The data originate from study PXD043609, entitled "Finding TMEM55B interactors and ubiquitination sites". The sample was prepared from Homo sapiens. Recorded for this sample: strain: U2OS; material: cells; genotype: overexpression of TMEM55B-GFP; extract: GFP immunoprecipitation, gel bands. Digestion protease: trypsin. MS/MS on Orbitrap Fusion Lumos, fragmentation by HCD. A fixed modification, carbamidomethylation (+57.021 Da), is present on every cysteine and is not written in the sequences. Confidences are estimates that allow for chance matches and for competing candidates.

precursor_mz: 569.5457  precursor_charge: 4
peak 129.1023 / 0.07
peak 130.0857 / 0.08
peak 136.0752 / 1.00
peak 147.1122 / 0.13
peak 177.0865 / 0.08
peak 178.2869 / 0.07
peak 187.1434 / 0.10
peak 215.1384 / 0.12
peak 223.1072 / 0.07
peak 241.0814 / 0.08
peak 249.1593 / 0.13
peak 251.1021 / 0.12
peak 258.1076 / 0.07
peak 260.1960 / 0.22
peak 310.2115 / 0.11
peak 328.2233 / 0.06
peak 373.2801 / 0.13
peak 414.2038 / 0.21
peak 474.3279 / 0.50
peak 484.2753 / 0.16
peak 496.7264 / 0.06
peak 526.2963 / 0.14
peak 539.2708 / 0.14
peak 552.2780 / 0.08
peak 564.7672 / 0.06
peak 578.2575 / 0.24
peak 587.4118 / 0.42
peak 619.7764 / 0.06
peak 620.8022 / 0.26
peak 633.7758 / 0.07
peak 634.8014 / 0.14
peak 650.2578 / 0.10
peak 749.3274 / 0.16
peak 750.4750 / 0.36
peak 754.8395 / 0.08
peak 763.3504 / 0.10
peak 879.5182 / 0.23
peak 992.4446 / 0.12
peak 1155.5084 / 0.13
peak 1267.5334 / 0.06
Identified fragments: 147.1122 y1 | 260.1960 y2 | 373.2801 y3 | 187.1434 y3++ | 474.3279 y4 | 587.4118 y5 | 750.4750 y6 | 879.5182 y7 | 251.1021 b2 | 650.2578 b5 | 749.3274 b6 | 992.4446 b8 | 496.7264 b8++ | 1155.5084 b9 | 578.2575 b9++ | 634.8014 b10++ | 763.3504 b12++ | 129.1023 y1-H2O | 130.0857 y1-NH3 | 754.8395 b12-NH3++ | 223.1072 a2 | 215.1384 internal LT | 258.1076 internal QE | 310.2115 internal LTL-H2O | 328.2233 internal LTL | 136.0752 immonium Y
Match: YSFHDVKDYIQEYLTLLK
Estimated probability: 99%
Not ruled out: none
PTMs: none
Elemental formula: C108H159N23O31
Monoisotopic mass: 2274.1572 Da
Bonds covered: 13 of 17
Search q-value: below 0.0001
From protein: E3 ubiquitin-protein ligase RNF213 (RNF213, Q63HN8)
Position in protein: 4141-4158